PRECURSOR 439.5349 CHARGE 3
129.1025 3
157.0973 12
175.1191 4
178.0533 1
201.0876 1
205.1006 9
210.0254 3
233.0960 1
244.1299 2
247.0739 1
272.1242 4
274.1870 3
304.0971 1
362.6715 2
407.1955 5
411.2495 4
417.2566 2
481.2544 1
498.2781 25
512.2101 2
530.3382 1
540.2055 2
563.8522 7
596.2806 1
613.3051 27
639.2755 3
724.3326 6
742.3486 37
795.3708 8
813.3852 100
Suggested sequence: TMDGVAEN[+0.9840]SHVR [very strong, 99%]
Calculated mass: 1315.5827 Da
Precursor mass error: +0.2 ppm
Bond coverage: 8 of 11
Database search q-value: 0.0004
Protein: Betaine lipid synthase (BTA1, Q6DN05)
Protein's organism: Chlamydomonas reinhardtii
Stretches of unproven order: T1-M2, D3-V5
Peak labels: 129.1025 (internal GV-CO); 157.0973 (internal GV); 175.1191 (y1); 201.0876 (internal AE); 205.1006 (a2); 233.0960 (b2); 247.0739 (internal MD); 272.1242 (internal DGV); 274.1870 (y2); 304.0971 (internal MDG); 362.6715 (y6-H2O++); 407.1955 (y7++); 411.2495 (y3); 481.2544 (y4-NH3); 498.2781 (y4); 596.2806 (y5-NH3); 613.3051 (y5); 724.3326 (y6-H2O); 742.3486 (y6); 795.3708 (y7-H2O); 813.3852 (y7)

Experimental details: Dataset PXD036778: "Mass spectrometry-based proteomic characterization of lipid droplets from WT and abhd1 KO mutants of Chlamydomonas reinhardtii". organism=Chlamydomonas reinhardtii. Sample details: material: isolated lipid droplets; treatment: nitrogen starvation; genotype: abhd1-1 knockout. Proteins were subjected to digestion with trypsin. Tandem mass spectra were obtained on Q Exactive HF.